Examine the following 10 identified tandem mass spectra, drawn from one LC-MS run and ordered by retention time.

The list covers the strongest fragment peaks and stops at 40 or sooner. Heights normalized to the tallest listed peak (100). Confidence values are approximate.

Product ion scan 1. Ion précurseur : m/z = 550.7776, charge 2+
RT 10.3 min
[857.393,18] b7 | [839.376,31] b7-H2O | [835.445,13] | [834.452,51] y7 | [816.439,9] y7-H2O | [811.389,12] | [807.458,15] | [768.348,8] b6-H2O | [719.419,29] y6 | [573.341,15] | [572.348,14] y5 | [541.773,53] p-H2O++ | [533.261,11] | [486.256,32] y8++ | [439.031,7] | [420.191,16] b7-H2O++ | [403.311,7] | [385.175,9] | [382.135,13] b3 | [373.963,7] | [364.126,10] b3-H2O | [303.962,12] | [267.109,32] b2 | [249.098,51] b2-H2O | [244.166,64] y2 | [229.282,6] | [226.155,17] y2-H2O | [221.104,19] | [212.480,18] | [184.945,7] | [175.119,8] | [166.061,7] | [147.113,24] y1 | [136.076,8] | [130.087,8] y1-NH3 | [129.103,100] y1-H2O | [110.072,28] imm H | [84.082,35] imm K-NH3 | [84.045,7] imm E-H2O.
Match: EHDFRTAPK
Chance of being right: 0.99
Elemental formula: C48H73N15O15
Calculated monoisotopic mass: 1099.5411 Da
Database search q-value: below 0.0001

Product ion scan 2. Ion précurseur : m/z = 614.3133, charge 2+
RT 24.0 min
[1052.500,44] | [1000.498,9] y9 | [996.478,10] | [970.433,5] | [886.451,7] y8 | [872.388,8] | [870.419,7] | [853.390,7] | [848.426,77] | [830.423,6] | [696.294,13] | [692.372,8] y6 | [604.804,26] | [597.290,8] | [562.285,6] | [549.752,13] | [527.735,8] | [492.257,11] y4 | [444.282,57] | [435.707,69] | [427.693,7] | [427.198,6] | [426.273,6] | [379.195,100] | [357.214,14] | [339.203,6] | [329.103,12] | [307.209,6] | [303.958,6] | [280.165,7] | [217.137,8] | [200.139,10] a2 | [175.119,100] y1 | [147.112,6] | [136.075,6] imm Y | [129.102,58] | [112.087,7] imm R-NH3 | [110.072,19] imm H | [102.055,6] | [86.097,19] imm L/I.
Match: NLNGHSIGPYR
Chance of being right: 0.99
Elemental formula: C53H82N18O16
Calculated monoisotopic mass: 1226.6156 Da
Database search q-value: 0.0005

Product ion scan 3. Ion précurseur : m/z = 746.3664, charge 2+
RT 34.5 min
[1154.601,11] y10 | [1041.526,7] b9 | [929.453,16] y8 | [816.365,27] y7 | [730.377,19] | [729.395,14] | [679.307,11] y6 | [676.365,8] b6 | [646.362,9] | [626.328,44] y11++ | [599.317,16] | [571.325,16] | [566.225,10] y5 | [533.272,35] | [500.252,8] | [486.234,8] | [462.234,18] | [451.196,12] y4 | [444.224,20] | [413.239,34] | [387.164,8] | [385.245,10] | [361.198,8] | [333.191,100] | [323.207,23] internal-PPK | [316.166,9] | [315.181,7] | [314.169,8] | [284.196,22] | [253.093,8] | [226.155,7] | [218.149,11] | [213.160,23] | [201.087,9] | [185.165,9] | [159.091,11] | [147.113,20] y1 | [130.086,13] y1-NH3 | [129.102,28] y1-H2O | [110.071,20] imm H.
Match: [Gln->pyro-Glu]-QEPPKIHLDC[Carbamidomethyl]SGK
Chance of being right: 0.99
Elemental formula: C64H102N18O21S
Calculated monoisotopic mass: 1490.7188 Da
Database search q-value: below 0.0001

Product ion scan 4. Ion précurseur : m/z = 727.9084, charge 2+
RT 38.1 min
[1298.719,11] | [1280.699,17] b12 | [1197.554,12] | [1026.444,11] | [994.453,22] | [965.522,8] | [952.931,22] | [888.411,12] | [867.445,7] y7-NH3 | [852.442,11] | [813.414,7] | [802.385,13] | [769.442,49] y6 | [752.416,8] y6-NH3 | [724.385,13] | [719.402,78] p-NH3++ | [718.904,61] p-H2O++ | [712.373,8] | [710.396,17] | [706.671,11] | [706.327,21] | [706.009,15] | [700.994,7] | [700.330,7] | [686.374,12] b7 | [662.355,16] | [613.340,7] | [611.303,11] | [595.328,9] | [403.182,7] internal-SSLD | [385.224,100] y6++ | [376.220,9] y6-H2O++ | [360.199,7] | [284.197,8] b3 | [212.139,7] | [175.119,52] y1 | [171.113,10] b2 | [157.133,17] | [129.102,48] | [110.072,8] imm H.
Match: GLLSSLDHTSIRR
Chance of being right: 0.90
Elemental formula: C61H107N21O20
Calculated monoisotopic mass: 1453.8001 Da
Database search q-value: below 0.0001

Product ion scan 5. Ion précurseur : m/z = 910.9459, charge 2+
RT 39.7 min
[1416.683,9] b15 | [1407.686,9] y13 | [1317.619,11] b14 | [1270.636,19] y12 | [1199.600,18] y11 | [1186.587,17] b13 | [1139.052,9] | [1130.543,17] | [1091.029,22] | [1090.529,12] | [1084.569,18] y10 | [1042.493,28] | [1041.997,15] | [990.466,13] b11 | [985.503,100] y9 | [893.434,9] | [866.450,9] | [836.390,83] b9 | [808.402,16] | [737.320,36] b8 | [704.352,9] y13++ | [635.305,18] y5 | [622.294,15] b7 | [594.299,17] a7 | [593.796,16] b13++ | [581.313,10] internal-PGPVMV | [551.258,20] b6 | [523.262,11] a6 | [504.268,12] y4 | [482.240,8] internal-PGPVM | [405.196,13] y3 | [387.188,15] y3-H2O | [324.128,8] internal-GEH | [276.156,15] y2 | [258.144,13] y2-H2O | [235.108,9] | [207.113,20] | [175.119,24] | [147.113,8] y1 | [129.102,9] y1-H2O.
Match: AGVGEHADVPGPVMVEEK
Chance of being right: 0.99
Elemental formula: C78H125N21O27S
Calculated monoisotopic mass: 1819.8774 Da
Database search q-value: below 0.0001

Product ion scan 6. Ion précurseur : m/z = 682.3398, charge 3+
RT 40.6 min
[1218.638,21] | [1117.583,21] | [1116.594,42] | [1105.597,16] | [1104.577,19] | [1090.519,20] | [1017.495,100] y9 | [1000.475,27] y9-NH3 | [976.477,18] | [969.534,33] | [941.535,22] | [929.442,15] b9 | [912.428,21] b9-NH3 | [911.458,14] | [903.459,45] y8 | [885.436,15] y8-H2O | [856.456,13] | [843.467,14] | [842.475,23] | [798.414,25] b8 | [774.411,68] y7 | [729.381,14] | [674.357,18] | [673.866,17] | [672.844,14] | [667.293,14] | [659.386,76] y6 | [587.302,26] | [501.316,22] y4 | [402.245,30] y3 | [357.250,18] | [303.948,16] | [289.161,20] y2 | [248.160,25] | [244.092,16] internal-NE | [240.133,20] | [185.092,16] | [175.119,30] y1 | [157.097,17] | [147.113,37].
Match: QNKAEGLGMVNEDGTVINR
Chance of being right: 0.99
Elemental formula: C83H141N27O31S
Calculated monoisotopic mass: 2044.0008 Da
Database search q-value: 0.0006

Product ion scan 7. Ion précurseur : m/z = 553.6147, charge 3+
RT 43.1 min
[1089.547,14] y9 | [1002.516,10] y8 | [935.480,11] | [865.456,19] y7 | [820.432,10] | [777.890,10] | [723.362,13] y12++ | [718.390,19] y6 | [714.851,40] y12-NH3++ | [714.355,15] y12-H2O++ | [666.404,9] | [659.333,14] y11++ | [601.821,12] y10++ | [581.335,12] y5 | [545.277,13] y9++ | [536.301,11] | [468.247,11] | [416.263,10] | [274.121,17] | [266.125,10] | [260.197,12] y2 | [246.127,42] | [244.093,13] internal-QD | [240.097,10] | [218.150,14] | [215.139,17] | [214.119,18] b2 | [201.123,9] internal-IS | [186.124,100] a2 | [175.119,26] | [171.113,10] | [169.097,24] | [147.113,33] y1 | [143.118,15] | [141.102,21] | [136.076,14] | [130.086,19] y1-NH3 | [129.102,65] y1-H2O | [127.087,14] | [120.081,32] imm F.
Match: NVQDISHFHSSFLK
Chance of being right: 0.99
Elemental formula: C75H111N21O22
Calculated monoisotopic mass: 1657.8213 Da
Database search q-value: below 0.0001

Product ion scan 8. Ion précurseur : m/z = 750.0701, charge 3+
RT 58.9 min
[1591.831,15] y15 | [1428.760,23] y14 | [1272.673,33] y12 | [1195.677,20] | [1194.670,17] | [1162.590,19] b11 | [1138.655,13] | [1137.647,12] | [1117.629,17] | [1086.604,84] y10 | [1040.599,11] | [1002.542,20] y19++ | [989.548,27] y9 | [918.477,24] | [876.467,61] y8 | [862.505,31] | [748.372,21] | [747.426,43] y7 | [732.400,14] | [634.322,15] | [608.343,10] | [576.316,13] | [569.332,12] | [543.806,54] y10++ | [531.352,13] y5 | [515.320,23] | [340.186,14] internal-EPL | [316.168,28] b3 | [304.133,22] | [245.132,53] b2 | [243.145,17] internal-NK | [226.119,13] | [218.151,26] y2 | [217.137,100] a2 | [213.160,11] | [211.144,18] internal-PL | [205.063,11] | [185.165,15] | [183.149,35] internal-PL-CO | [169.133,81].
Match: IMAVNKYGVGEPLESESLIAK
Chance of being right: 0.99
Elemental formula: C100H166N24O32S
Calculated monoisotopic mass: 2247.1821 Da
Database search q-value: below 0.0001
Probable second peptide in the scan: M[Oxidation]GVGPPLDSIPTVAK, charge 2, m/z 749.40; its peaks: b2 205.06, b3 304.13, y5 515.32, y10 1040.60, y11 1137.65, y12 1194.67

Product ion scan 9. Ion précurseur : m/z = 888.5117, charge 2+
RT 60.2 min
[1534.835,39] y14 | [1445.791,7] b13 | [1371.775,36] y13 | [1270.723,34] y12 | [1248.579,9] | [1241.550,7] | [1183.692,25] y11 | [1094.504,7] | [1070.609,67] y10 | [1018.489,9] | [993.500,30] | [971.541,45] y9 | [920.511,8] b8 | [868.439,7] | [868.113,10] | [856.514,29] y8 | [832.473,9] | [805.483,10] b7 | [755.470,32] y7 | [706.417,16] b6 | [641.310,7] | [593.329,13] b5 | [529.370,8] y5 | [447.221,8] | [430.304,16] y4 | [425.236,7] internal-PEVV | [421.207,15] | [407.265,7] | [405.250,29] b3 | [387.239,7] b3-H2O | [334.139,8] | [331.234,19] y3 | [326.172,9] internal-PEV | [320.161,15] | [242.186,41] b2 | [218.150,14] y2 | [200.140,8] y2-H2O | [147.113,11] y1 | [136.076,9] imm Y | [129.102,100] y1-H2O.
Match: LKYTSIVDTPEVVLAK
Chance of being right: 0.99
Elemental formula: C82H138N18O25
Calculated monoisotopic mass: 1775.0081 Da
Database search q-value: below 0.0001

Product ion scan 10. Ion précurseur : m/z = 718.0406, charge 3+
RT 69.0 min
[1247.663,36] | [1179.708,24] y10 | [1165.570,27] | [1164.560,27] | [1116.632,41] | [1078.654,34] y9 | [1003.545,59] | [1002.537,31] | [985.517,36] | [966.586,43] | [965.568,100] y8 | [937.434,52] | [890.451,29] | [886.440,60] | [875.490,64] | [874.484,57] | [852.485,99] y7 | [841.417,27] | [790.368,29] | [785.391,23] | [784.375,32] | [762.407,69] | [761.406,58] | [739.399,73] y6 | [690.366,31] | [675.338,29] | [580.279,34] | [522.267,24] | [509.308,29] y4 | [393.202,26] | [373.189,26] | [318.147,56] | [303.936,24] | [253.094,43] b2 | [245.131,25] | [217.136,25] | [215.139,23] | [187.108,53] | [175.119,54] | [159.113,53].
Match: HDFKDGIC[Carbamidomethyl]TLLITEFSKK
Chance of being right: 0.90
Elemental formula: C97H154N24O29S
Calculated monoisotopic mass: 2151.1034 Da
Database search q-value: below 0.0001
Probable second peptide in the scan: SVMLQIAATELEK, charge 2, m/z 716.89; its peaks: b2 187.11, b3 318.15, y6 690.37, y7 761.41, y8 874.48

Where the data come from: Sample source (organism): Mus musculus. The study examines brain proteome changes in a creatine transporter (Slc6a8) knockout mouse model of creatine transporter deficiency and the effect of intranasal dodecyl creatine ester treatment. Label-free proteomics was done on cortex, hippocampus, cerebellum, brain stem and muscle from wild-type, vehicle-treated knockout and treated knockout mice (8 per group). This run set holds vehicle-treated knockout and wild-type mice. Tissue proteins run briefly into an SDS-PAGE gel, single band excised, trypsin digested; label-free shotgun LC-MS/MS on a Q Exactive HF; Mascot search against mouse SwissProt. Peptides were produced with trypsin as the protease. The spectra come from Q Exactive HF, and fragmentation was by HCD.